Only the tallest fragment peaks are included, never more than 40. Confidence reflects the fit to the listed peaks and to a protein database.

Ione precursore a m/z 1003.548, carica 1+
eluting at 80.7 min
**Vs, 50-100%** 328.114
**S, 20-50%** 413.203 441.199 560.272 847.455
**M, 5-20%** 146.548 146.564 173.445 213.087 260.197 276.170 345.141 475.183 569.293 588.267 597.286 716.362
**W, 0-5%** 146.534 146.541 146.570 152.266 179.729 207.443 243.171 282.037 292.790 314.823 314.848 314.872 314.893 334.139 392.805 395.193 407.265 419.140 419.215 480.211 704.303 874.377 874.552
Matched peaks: [(328.114, "b3"), (441.199, "b4"), (413.203, "a4"), (276.170, "internal-FK"), (260.197, "y2"), (597.286, "b6"), (213.087, "b2"), (569.293, "a6"), (407.265, "y3")]
Candidates:
* PDDLVGFKL, very high
Chemical formula: C47H74N10O14
Theoretical neutral mass: 1002.5386 Da
Share of listed intensity explained: 55%
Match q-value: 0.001
Protein: Superkiller complex protein 2 (SKIC2, Q15477)
Location: 898-906

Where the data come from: Species: Homo sapiens. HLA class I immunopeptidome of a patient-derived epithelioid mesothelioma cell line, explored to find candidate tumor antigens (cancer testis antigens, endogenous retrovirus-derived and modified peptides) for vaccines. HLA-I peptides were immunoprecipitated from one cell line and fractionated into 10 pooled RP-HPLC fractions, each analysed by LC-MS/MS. Data were acquired on peptides that had not been treated with a protease. The instrument was Orbitrap Fusion.